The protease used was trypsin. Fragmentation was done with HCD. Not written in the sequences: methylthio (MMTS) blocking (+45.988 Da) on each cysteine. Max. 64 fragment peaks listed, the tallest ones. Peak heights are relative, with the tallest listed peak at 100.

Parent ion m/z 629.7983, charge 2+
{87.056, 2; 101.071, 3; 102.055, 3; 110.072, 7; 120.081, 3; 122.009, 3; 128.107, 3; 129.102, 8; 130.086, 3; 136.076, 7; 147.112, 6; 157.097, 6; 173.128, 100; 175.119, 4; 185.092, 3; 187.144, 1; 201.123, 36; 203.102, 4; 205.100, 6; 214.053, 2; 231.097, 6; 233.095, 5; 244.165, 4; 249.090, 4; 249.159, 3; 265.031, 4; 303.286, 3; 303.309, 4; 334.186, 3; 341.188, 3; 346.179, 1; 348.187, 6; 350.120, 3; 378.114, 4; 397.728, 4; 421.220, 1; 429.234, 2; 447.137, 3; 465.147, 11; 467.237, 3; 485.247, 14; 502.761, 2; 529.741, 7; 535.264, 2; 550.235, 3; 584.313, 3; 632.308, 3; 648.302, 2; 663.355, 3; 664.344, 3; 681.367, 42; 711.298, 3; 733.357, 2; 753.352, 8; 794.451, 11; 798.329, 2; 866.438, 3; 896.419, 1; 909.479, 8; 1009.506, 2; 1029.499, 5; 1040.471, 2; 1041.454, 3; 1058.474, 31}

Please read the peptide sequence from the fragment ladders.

The 2+ precursor at m/z 629.7983 corresponds to a neutral mass of 1257.582 Da.

From a start of water plus a proton (19.018), the y ions read from the C-terminal end:
y1 147.112: +128.094 = K
y3 348.187: +201.075 = perhaps N + S (order unknown)
y4 485.247: +137.060 = H
y5 584.313: +99.066 = V
y6 681.367: +97.054 = P
y7 794.451: +113.084 = L/I
y8 909.479: +115.028 = D
y9 1058.474: +148.995 = C(+45.99)
Last y ion to MH+: 200.12 = perhaps L/I + S, or T + V (order unknown)

The b-ion series, read from the N-terminus, with a start of 1.007 (one proton):
b2 201.123: +200.116 = perhaps L/I + S, or T + V (order unknown)
b3 350.120: +148.997 = C(+45.99)
b4 465.147: +115.027 = D

So far the sequence reads [gap 200.116]CDLPVH[gap 201.075]K, with masses in place of the unread parts. L is written for L/I.

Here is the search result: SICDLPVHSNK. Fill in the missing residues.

200.116 = SI (calculated 200.116)
201.075 = SN (calculated 201.075)
Total: 1257.585 Da calculated, 1257.582 Da from the precursor.

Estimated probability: 99%
Fragment annotation: a2 (173.128); y6 (681.367); b2 (201.123); y9 (1058.474); y4 (485.247); y7 (794.451); b4 (465.147); y8 (909.479); y1-H2O (129.102); y9++ (529.741); imm(H) (110.072); y1 (147.112); y3 (348.187); CD internal (265.031); y7++ (397.728); ICD internal (378.114); b4-H2O (447.137); y6-H2O (663.355); y9-NH3 (1041.454); PVH internal (334.186); y6++ (341.188); y1-NH3 (130.086); b3 (350.120); y5 (584.313); y4-H2O (467.237); y6-NH3 (664.344); imm(N) (87.056); y9-H2O (1040.471); PVHSN internal (535.264); PVHS internal (421.220)